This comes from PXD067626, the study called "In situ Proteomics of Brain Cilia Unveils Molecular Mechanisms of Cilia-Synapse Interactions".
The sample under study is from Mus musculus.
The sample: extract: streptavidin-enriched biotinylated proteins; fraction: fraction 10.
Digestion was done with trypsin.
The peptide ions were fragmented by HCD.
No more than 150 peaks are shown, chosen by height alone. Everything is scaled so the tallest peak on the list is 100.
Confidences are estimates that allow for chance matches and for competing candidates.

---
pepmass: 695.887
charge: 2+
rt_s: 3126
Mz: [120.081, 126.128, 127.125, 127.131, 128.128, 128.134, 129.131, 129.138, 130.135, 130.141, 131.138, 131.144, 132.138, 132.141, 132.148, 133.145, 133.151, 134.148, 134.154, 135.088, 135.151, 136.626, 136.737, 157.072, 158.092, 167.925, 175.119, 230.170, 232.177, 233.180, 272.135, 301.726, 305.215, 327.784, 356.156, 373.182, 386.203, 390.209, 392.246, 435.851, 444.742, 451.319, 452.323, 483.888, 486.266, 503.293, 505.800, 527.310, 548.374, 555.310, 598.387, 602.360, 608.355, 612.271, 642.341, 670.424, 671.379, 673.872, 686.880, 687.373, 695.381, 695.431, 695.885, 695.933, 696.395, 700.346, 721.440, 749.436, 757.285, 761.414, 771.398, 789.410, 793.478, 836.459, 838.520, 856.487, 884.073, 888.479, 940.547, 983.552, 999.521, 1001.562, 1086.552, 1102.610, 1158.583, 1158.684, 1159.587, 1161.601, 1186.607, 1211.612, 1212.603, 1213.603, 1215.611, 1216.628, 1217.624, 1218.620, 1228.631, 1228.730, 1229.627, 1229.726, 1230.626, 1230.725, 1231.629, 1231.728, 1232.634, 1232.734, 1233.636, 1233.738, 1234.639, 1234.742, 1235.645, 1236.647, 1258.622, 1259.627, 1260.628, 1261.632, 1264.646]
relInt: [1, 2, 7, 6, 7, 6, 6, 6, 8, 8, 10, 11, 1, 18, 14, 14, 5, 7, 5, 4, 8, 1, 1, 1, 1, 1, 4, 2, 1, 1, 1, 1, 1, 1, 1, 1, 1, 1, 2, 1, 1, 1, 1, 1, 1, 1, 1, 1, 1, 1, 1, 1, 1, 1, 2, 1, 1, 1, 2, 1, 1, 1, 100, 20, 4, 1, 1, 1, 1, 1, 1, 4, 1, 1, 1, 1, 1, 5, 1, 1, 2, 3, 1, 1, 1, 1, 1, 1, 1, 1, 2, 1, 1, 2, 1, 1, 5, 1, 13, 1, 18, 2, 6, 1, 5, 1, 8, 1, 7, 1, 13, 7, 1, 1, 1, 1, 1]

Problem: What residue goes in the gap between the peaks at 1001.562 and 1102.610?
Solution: Peak-to-peak difference 101.048; matches threonine (T), residue mass 101.048.

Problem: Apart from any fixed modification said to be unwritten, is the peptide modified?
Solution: Yes, modified as follows: a TMTpro tag on the N-terminus.

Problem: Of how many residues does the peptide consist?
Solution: Residue count: 9.

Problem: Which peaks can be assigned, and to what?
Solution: 120.081 (immonium F), 126.128 (reporter ion), 127.125 (reporter ion), 127.131 (reporter ion), 128.128 (reporter ion), 128.134 (reporter ion), 129.131 (reporter ion), 129.138 (reporter ion), 130.135 (reporter ion), 130.141 (reporter ion), 131.138 (reporter ion), 131.144 (reporter ion), 132.138 (reporter ion), 132.141 (reporter ion), 132.148 (reporter ion), 133.145 (reporter ion), 133.151 (reporter ion), 134.148 (reporter ion), 134.154 (reporter ion), 135.151 (reporter ion), 158.092 (y1-NH3), 175.119 (y1), 272.135 (y2-NH3), 305.215 (cleaved tag), 373.182 (y3-NH3), 390.209 (y3), 392.246 (b1), 486.266 (y4-NH3), 503.293 (y4), 527.310 (a2), 555.310 (b2), 602.360 (y5), 642.341 (b3), 686.880 (precursor-H2O^2), 687.373 (precursor-NH3^2), 695.885 (precursor^2), 749.436 (y6), 761.414 (a4), 771.398 (b4-H2O), 789.410 (b4), 836.459 (y7), 888.479 (b5), 983.552 (b6-H2O), 999.521 (y8), 1001.562 (b6), 1102.610 (b7)

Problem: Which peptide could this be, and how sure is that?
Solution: {"[TMTpro]-SYSFVLTNR": "99%"}

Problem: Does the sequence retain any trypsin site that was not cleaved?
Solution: No.

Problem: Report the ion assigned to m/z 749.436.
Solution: That peak, m/z 749.436, is y6: the last 6 residues (FVLTNR), charge 1+.

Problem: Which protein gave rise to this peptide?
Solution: Receptor-type tyrosine-protein phosphatase delta (Ptprd, Q64487), residues 1080 to 1088.

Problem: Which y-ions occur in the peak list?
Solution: y1, y3, y4, y5, y6, y7 and y8.